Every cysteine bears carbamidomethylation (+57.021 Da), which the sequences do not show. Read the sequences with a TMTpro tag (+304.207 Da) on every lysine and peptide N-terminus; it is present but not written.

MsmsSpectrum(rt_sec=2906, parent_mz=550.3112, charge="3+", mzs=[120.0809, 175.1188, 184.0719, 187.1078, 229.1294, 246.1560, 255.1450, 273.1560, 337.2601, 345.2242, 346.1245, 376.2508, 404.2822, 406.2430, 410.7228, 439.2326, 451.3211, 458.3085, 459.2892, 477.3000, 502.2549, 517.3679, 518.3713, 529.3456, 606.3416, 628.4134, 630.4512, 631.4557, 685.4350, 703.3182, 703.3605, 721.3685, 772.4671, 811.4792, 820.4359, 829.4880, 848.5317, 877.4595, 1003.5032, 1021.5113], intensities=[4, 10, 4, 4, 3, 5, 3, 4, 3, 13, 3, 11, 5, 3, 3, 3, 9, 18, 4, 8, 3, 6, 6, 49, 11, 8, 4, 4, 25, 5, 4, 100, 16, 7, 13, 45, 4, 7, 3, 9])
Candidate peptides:
* ATEDVGSGVALVAR (0.99)
Elemental formula: C64[13C]7H122N18[15N]2O24
Monoisotopic mass: 1647.9116 Da
Backbone bonds with an ion: 13 of 13
Species: Mus musculus
Observed mass: 1647.912 Da
Order not fixed by the main ion series: none
Peaks accounted for: 175.1188 = y_1+; 246.1560 = y_2+; 345.2242 = y_3+; 458.3085 = y_4+; 529.3456 = y_5+; 628.4134 = y_6+; 685.4350 = y_7+; 772.4671 = y_8+; 829.4880 = y_9+; 376.2508 = b_1+; 477.3000 = b_2+; 606.3416 = b_3+; 721.3685 = b_4+; 820.4359 = b_5+; 877.4595 = b_6+; 1021.5113 = b_8+; 229.1294 = y_2-NH3+; 811.4792 = y_9-H2O+; 406.2430 = y_9-H2O++; 459.2892 = b_2-H2O+; 703.3605 = b_4-H2O+; 1003.5032 = b_8-H2O+; 346.1245 = internal TED

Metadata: In terms of species, the sample is from Mus musculus. Protease for the digest: trypsin. Method used for fragmentation: HCD.